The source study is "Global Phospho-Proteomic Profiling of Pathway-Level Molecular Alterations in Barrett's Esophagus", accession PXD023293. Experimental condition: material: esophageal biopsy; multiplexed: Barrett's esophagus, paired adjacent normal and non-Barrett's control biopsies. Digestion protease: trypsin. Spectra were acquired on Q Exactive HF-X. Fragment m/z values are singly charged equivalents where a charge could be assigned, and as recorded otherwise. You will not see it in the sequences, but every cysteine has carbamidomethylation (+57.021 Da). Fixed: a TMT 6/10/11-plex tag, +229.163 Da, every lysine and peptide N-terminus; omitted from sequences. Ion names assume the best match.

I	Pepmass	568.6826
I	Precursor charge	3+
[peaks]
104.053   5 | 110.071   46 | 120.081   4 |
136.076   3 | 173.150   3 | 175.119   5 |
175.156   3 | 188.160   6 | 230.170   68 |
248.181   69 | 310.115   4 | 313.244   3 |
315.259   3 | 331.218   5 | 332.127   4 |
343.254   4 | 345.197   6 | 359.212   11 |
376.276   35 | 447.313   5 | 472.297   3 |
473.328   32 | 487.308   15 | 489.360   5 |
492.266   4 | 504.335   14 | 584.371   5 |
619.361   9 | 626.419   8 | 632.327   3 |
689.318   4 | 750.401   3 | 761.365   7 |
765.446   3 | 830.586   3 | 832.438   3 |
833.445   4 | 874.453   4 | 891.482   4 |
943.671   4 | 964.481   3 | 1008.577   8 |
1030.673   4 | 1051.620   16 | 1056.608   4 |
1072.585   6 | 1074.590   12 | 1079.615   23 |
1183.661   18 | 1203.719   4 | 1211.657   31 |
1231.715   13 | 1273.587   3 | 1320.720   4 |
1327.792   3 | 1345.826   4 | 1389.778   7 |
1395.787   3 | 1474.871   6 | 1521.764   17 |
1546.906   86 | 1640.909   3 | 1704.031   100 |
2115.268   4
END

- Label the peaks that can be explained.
  376.276 y1; 473.328 y2; 830.586 y3; 943.671 y4; 1345.826 y7; 359.212 b1; 472.297 b2; 632.327 b3; 761.365 b4; 874.453 b5; 1231.715 b6; 331.218 a1; 1203.719 a6; 1704.031 precursor; 230.170 cleaved tag

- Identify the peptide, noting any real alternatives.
  ELCELKPK (confidence 99%)

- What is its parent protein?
  Cysteine and histidine-rich domain-containing protein 1 (CHORDC1, Q9UHD1), residues 84 to 91.

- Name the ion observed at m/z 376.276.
  The ion observed at m/z 376.276 is y1. It represents the last residue (K), charge 1+.

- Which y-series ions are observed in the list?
  y1, y2, y3, y4 and y7.